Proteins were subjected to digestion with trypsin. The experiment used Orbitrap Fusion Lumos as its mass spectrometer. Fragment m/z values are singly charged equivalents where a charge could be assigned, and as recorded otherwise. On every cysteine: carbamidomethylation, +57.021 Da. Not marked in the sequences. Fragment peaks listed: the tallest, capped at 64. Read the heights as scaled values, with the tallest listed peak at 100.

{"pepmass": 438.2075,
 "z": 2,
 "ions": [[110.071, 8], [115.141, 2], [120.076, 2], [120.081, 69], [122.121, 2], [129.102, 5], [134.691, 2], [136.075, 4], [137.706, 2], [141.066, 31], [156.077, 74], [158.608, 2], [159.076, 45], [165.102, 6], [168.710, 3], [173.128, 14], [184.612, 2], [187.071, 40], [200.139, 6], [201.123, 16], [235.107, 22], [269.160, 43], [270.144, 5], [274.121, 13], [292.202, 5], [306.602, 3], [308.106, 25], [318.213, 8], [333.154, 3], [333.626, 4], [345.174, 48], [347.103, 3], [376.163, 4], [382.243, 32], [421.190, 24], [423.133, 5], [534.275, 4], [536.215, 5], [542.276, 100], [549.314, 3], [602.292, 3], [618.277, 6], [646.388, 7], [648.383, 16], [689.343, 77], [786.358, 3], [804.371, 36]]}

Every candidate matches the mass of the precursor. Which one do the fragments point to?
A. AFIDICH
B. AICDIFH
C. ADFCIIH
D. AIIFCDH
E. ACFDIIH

C; ADFCIIH. b and y ions matched: 2 for A, 2 for B, 8 for C, 2 for D and 4 for E.

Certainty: very high
Matched peaks: 110.071 imm(H); 120.081 imm(F); 156.077 y1; 159.076 a2; 187.071 b2; 269.160 y2; 274.121 internal-CI; 308.106 internal-FC; 345.174 y5++; 382.243 y3; 421.190 internal-FCI; 423.133 internal-DFC; 534.275 internal-FCII; 536.215 internal-DFCI; 542.276 y4; 689.343 y5; 786.358 y6-H2O; 804.371 y6